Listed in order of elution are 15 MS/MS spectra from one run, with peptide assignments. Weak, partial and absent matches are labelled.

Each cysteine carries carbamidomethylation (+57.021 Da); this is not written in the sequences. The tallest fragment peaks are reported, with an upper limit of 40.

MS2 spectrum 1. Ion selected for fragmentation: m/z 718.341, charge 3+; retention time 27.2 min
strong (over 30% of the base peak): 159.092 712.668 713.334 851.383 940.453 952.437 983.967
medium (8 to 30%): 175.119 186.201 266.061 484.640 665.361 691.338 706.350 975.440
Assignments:
imm. W: 159.092
y1: 175.119
p-NH3+++: 712.668
y7: 851.383
y16++: 940.453
y8: 952.437
y17++: 983.967
Likeliest peptide: WSSNQELDKLTSAM[Oxidation]YHAR
Conf.: 0.90
Monoisotopic mass: 2152.0008 Da
Cleavages seen: 5 of 17
Protein match: Heavy metal-binding domain-containing protein (FEAC_28580, A0A0D8FQK1)
Location: 71-88
Observed mass: 2152.001 Da

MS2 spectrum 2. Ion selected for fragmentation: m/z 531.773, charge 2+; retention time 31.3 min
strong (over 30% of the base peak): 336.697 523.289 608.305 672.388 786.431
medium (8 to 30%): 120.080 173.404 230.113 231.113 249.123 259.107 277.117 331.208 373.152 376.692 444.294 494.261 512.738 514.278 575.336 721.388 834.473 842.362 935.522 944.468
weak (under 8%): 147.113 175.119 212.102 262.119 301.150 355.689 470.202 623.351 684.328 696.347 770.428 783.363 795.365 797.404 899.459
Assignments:
imm. F: 120.080
y1: 175.119
internal-NP: 212.102
a2: 249.123
b2-H2O: 259.107
internal-FN: 262.119
b2: 277.117
y3: 331.208
y6++: 336.697
b3-H2O: 373.152
y4: 444.294
b4-H2O: 470.202
y5: 575.336
y6: 672.388
y7: 786.431
Likeliest peptide: EFNPMLGVR
Conf.: 0.99
Monoisotopic mass: 1061.5328 Da
Cleavages seen: 6 of 8
Protein match: Pyruvate, phosphate dikinase (ppdK, A0A0D8FS54)
Location: 658-666
Observed mass: 1061.531 Da
Probably mixed in: QTLINAFEK (2+), giving y1 147.113, b2 230.113, y4 494.261, y5 608.305, y6 721.388, y7 834.473, y8 935.522

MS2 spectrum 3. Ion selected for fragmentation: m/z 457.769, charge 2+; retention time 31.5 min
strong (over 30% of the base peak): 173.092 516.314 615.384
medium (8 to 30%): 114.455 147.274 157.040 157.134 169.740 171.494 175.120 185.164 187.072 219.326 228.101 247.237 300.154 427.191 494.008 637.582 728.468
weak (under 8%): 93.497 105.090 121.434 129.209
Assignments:
y1: 175.120
b2: 187.072
b3: 300.154
y4: 516.314
y5: 615.384
y6: 728.468
Likeliest peptide: ADLVEVLR
Conf.: 0.99
Monoisotopic mass: 913.5233 Da
Cleavages seen: 4 of 7
Protein match: Coenzyme A biosynthesis bifunctional protein CoaBC (coaBC, A0A0D8FTT0)
Location: 205-212
Observed mass: 913.523 Da

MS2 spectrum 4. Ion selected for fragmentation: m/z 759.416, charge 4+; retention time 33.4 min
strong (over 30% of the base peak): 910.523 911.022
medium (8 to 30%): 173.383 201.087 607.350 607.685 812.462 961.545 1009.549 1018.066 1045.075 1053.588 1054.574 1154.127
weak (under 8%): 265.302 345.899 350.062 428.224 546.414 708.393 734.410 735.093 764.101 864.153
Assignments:
b2: 201.087
y16+++: 607.350
y16+++ isotope: 607.685
y14++: 812.462
y16++: 910.523
y16++ isotope: 911.022
y18-NH3++: 1009.549
y18++: 1018.066
y19-NH3++: 1045.075
y19++: 1053.588
Likeliest peptide: AELNTSLSLANTPVYSNNNKTVTITLKK
Conf.: 0.60
Alternative assignments: none of these, 0.40
Observed mass: 3033.635 Da

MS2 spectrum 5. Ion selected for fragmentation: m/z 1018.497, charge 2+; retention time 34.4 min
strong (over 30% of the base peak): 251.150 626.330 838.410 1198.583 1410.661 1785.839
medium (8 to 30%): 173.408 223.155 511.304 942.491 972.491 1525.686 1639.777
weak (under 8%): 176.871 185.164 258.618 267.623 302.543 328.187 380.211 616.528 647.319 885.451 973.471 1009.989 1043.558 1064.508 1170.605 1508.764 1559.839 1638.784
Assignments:
a2: 223.155
b2: 251.150
b3-H2O: 380.211
b4: 511.304
b5: 626.330
y5: 647.319
b7: 838.410
y8: 972.491
p-NH3++: 1009.989
b9: 1064.508
y10: 1198.583
y12: 1410.661
y13: 1525.686
y14: 1638.784
y14 isotope: 1639.777
y15: 1785.839
Likeliest peptide: HIFLDPDPEPEVSWQAR
Conf.: 0.90
Monoisotopic mass: 2034.9799 Da
Cleavages seen: 7 of 16
Protein match: NAD-specific glutamate dehydrogenase (gdhB, A0A0D8FYP6)
Location: 985-1001
Observed mass: 2034.979 Da

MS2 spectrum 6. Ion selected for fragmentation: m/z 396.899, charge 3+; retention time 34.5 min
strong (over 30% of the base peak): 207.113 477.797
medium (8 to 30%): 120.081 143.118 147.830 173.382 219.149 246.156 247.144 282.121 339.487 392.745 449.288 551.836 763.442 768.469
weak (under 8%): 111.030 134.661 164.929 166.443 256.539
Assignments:
imm. F: 120.081
a2: 207.113
y7++: 392.745
y8++: 449.288
y9++: 477.797
Likeliest peptide: SFGIGVLSRPR
Conf.: 0.90
Monoisotopic mass: 1187.6775 Da
Cleavages seen: 3 of 10
Protein match: Hydrogenase-4 component B (hyfB1, A0A0D8FV15)
Location: 424-434
Observed mass: 1187.675 Da

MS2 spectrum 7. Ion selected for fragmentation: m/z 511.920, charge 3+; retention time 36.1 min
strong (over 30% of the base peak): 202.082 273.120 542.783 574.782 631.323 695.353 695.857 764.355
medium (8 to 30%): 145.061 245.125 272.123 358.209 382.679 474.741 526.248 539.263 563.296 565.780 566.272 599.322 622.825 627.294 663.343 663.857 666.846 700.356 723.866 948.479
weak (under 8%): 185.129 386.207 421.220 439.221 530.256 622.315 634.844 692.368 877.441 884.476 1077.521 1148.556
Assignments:
b2: 145.061
internal-AI: 185.129
b3: 202.082
a4: 245.125
internal-AEA: 272.123
b4: 273.120
a5: 358.209
y6++: 382.679
b5: 386.207
y7++: 439.221
y8++: 474.741
y4: 526.248
y9-H2O++: 530.256
y9++: 539.263
y10-CH4SO++: 542.783
y5-CH4SO: 563.296
y10-H2O++: 565.780
y10-NH3++: 566.272
y10++: 574.782
y11-CH4SO++: 599.322
y11-H2O++: 622.315
y5: 627.294
y11++: 631.323
y12-CH4SO++: 634.844
y12++: 666.846
y13++: 695.353
y13++ isotope: 695.857
y6-CH4SO: 700.356
y14++: 723.866
y6: 764.355
y7: 877.441
y8-CH4SO: 884.476
y8: 948.479
y9: 1077.521
y10: 1148.556
Likeliest peptide: SGGAIAEALHTFGM[Oxidation]R
Conf.: 0.99
Monoisotopic mass: 1532.7406 Da
Cleavages seen: 11 of 14
Protein match: Acyl-CoA dehydrogenase (acdA2, A0A0D8FYM8)
Location: 242-256
Observed mass: 1532.738 Da

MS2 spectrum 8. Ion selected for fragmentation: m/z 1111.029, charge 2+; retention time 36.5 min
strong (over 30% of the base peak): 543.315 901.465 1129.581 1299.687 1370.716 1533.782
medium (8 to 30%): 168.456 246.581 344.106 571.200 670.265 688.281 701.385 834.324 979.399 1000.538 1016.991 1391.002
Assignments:
y5: 543.315
b5-H2O: 571.200
b6-H2O: 670.265
b6: 688.281
y7: 701.385
b7-NH3: 834.324
y9: 901.465
b9: 979.399
y10: 1000.538
y11: 1129.581
y13: 1299.687
y14: 1370.716
y15: 1533.782
Likeliest peptide: ENTEDVYAGLEVAEGTPEVAK
Conf.: 0.90
Monoisotopic mass: 2220.0434 Da
Cleavages seen: 9 of 20
Protein match: Isocitrate dehydrogenase [NADP] (icd2, A0A0D8FUQ2)
Location: 141-161
Observed mass: 2220.043 Da

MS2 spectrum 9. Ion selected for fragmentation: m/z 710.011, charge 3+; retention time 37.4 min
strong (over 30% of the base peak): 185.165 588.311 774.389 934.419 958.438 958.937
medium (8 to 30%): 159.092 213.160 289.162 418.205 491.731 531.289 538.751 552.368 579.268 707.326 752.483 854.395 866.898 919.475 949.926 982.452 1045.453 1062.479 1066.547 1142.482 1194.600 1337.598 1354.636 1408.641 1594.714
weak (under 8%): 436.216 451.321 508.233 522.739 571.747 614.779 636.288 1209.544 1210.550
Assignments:
imm. W: 159.092
a2: 185.165
b2: 213.160
y2: 289.162
y3: 418.205
internal-PSHW: 508.233
y8-H2O++: 522.739
y4: 531.289
internal-PSHWA: 579.268
y5: 588.311
internal-PSHWAG: 636.288
y6: 774.389
b9: 919.475
y7: 934.419
y16-NH3++: 949.926
y16++: 958.438
y16++ isotope: 958.937
y8-NH3: 1045.453
y8: 1062.479
b10: 1066.547
b11: 1194.600
y9: 1209.544
y9 isotope: 1210.550
y11: 1337.598
b12: 1354.636
y12: 1408.641
y13: 1594.714
Likeliest peptide: LVPSHWAGAFQCWGIENR
Conf.: 0.99
Monoisotopic mass: 2127.0109 Da
Cleavages seen: 12 of 17
Protein match: Glutamine synthetase (glnA1, A0A0D8FVU3)
Location: 310-327
Observed mass: 2127.011 Da

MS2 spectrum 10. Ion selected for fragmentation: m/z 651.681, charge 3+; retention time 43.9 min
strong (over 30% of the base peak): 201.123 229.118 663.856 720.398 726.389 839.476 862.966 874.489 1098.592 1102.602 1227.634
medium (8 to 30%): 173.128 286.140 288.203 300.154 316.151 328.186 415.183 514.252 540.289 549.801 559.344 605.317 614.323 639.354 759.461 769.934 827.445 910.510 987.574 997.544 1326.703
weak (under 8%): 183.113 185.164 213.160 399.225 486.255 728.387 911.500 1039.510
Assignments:
internal-VI-CO: 185.164
a2: 201.123
internal-VI: 213.160
b2: 229.118
internal-ADV: 286.140
y2: 288.203
b3: 300.154
internal-DVI: 328.186
internal-LADV: 399.225
b4: 415.183
a5: 486.255
b5: 514.252
y4: 540.289
y10++: 549.801
y11-H2O++: 605.317
y11++: 614.323
y5: 639.354
y12++: 663.856
y13++: 720.398
y14++: 769.934
y15++: 827.445
y7: 839.476
y16++: 862.966
y8: 910.510
y9: 997.544
y10: 1098.592
y12: 1326.703
Likeliest peptide: DLADVIVETSALSVHDLR
Conf.: 0.99
Monoisotopic mass: 1952.0215 Da
Cleavages seen: 13 of 17
Protein match: GlmZ(SRNA)-inactivating NTPase (FEAC_13560, A0A0D8FV89)
Location: 128-145
Observed mass: 1952.021 Da
Probably mixed in: SLDLDSIIAEVK (2+), giving b3 316.151, y5 559.344, y7 759.461, y8 874.489, y9 987.574, y10 1102.602

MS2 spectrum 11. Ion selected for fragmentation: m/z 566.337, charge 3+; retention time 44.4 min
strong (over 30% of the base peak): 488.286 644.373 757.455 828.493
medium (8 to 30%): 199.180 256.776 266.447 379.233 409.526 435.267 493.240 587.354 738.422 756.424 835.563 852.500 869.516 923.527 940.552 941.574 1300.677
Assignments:
a2: 199.180
y7++: 379.233
y4: 488.286
y5: 587.354
y6: 644.373
b7-H2O: 738.422
b7: 756.424
y7: 757.455
y8: 828.493
b8-NH3: 852.500
b8: 869.516
b9-NH3: 923.527
b9: 940.552
y9: 941.574
Likeliest peptide: ILSNLSQLAIGVAELR
Conf.: 0.90
Monoisotopic mass: 1695.9883 Da
Cleavages seen: 6 of 15
Protein match: Abortive infection protein-like C-terminal domain-containing protein (FEAC_28650, A0A0D8FT14)
Location: 210-225
Observed mass: 1695.989 Da

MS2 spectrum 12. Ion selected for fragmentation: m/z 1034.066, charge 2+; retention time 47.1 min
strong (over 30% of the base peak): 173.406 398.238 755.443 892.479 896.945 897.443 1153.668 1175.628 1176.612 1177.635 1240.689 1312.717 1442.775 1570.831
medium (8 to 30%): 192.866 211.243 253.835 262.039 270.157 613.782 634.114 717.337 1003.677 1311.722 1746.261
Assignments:
b5: 398.238
y7: 755.443
y11: 1153.668
y12: 1240.689
y13: 1311.722
b15: 1312.717
y14: 1442.775
y16: 1570.831
Likeliest peptide: VGVAAVGAMASPSLTPGQQVVK
Conf.: 0.90
Monoisotopic mass: 2066.1194 Da
Cleavages seen: 7 of 21
Protein match: Signal recognition particle protein (ffh, A0A0D8FVN2)
Location: 55-76
Observed mass: 2066.117 Da

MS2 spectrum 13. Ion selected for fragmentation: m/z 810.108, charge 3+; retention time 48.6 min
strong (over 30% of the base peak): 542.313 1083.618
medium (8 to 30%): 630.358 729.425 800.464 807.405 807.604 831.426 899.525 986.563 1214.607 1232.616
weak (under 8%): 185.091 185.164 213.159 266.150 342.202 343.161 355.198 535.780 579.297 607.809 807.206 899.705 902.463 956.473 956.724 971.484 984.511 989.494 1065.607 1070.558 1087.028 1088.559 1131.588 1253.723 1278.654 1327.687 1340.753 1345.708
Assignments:
internal-PS: 185.091
a2: 185.164
b2: 213.159
b3: 342.202
internal-SGLP: 355.198
y10++: 542.313
y5: 630.358
y6: 729.425
y7: 800.464
b8: 831.426
y8: 899.525
b9: 902.463
b10-H2O: 971.484
y9: 986.563
b10: 989.494
y10-H2O: 1065.607
b11-H2O: 1070.558
y10: 1083.618
b11: 1088.559
b13-H2O: 1214.607
b13: 1232.616
y12: 1253.723
b14-H2O: 1327.687
y13: 1340.753
b14: 1345.708
Likeliest peptide: VLEFGDGIASVSGLPSVAVNEVLR
Conf.: 0.99
Monoisotopic mass: 2427.3009 Da
Cleavages seen: 14 of 23
Protein match: ATP synthase subunit alpha (atpA, A0A0D8FX63)
Location: 35-58
Observed mass: 2427.302 Da
Probably mixed in: DVQFFYNLYVANK (2+), giving b3 343.161, y8 984.511, y9 1131.588, y10 1278.654

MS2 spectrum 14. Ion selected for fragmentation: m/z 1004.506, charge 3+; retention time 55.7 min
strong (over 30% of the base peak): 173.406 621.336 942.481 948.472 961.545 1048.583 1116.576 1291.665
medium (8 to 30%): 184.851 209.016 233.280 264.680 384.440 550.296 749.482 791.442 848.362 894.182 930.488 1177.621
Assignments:
y4: 550.296
y5: 621.336
y7: 791.442
y17++: 948.472
y9: 961.545
y10: 1048.583
b10: 1116.576
y11: 1177.621
y12: 1291.665
Likeliest peptide: LGTCMIDVLLPQTFMNESGLAVAEFVR
Conf.: 0.90
Monoisotopic mass: 3010.4966 Da
Cleavages seen: 8 of 26
Protein match: Peptidyl-tRNA hydrolase (pth, A0A0D8FVC3)
Location: 53-79
Observed mass: 3010.496 Da

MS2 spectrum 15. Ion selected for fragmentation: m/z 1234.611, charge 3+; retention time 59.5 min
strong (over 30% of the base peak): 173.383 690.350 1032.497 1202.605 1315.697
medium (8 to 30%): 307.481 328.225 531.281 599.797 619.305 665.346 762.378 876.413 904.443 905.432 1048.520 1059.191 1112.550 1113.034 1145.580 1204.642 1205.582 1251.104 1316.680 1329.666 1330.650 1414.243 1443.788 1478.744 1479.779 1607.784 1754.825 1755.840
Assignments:
b12-H2O++: 599.797
y5: 619.305
b13++: 665.346
y6: 690.350
b7: 762.378
b8: 876.413
y8: 904.443
y9: 1032.497
b21++: 1112.550
y10: 1145.580
y11: 1202.605
y12: 1315.697
b13: 1329.666
y13: 1478.744
y14: 1607.784
y15: 1754.825
b33-NH3++: 1755.840
Likeliest peptide: YAGQDKVNPGSVILSGVMMFEYLGLQDVADDITR
Conf.: 0.90
Monoisotopic mass: 3700.8117 Da
Cleavages seen: 13 of 33
Protein match: Isocitrate dehydrogenase [NADP] (icd2, A0A0D8FUQ2)
Location: 327-360
Observed mass: 3700.811 Da

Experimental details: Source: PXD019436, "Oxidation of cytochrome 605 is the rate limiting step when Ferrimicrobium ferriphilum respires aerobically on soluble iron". This one is from Ferrimicrobium acidiphilum DSM 19497. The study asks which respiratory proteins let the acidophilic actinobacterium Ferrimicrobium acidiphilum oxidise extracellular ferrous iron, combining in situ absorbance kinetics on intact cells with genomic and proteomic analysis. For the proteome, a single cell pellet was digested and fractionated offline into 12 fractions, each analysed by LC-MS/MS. Sample conditions: strain: DSM 19497; material: cells. Digestion was done with trypsin. The fragmentation method was HCD, and the measurements were made on Orbitrap Fusion.